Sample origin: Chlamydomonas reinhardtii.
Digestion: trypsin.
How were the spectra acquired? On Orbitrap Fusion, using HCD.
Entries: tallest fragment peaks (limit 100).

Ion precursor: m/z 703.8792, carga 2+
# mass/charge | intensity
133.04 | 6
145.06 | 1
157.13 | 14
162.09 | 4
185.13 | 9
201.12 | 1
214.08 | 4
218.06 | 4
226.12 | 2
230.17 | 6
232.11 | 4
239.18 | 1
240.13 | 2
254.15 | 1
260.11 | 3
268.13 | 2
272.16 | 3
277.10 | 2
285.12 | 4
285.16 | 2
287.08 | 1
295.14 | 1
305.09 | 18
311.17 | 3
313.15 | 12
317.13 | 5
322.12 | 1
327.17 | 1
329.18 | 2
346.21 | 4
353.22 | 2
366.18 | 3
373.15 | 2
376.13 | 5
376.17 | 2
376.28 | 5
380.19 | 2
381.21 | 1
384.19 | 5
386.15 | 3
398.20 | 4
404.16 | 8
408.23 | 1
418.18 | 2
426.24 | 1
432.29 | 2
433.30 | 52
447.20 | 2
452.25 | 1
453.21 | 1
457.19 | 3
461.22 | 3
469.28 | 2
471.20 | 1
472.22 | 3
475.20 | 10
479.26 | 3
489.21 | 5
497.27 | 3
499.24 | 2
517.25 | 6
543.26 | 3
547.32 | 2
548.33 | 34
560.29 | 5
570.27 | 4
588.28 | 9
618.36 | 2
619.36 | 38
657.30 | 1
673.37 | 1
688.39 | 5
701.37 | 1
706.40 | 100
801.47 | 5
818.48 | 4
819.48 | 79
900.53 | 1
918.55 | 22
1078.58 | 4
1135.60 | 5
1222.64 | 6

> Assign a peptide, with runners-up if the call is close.
AISGC[+57.0215]VLSADGK[+229.1629]
Match probability: 99%
Competing matches: -

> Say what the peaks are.
133.04 (immonium C(cam)) | 145.06 (int. SG) | 157.13 (a2) | 185.13 (b2) | 201.12 (int. IS) | 218.06 (int. GC[+57.0215]) | 230.17 (tag ion) | 232.11 (int. C[+57.0215]V-CO) | 254.15 (b3-H2O) | 260.11 (int. C[+57.0215]V) | 272.16 (b3) | 287.08 (int. SGC[+57.0215]-H2O) | 305.09 (int. SGC[+57.0215]) | 311.17 (b4-H2O) | 317.13 (int. GC[+57.0215]V) | 329.18 (b4) | 376.28 (y1) | 404.16 (int. SGC[+57.0215]V) | 418.18 (int. ISGC[+57.0215]) | 433.30 (y2) | 471.20 (b5-H2O) | 548.33 (y3) | 560.29 (a6) | 570.27 (b6-H2O) | 588.28 (b6) | 619.36 (y4) | 673.37 (a7) | 688.39 (y5-H2O) | 701.37 (b7) | 706.40 (y5) | 801.47 (y6-H2O) | 819.48 (y6) | 900.53 (y7-H2O) | 918.55 (y7) | 1078.58 (y8) | 1135.60 (y9) | 1222.64 (y10)

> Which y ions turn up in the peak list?
y1, y2, y3, y4, y5, y6, y7, y8, y9 and y10.

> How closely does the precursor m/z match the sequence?
Theory gives m/z 703.8792; the error is then 0.0 ppm.